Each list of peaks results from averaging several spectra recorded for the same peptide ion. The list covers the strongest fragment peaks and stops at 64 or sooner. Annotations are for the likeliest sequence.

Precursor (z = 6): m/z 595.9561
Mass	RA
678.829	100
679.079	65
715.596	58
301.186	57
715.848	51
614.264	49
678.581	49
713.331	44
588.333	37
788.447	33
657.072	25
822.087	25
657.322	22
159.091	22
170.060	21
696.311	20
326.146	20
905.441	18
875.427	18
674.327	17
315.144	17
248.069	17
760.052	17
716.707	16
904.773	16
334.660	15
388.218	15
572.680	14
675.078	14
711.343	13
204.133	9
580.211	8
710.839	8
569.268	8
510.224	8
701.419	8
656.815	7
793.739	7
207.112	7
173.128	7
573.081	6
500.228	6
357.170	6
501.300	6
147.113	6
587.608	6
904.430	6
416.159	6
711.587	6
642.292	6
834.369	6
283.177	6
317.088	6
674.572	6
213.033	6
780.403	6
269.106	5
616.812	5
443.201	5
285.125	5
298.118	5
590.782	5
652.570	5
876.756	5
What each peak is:
* 147.113 = y1
* 159.091 = imm(W)
* 204.133 = y2
* 283.177 = y3-H2O
* 298.118 = b2-NH3
* 301.186 = y3
* 315.144 = b2
* 388.218 = y4
* 443.201 = b3
* 500.228 = b4
* 501.300 = y5
* 588.333 = y6
* 614.264 = b5
* 696.311 = b6-NH3
* 701.419 = y7
* 713.331 = b6
* 760.052 = y20³⁺
* 780.403 = y14²⁺
* 788.447 = y8
* 822.087 = y22³⁺
* 875.427 = y23³⁺
* 904.430 = y24³⁺
* 904.773 = y24³⁺ iso1
Assignment: WQQGNVFSC[Carbamidomethyl]SVMHEALHNHYTQKSLSLSPGK (very strong, 99%)
Calculated mass: 3569.6932 Da; Explained intensity: 38%; Order not shown by the fragments: W1-Q2, S10-V11, M12-H17, N18-K23

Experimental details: MS/MS fragmentation: HCD.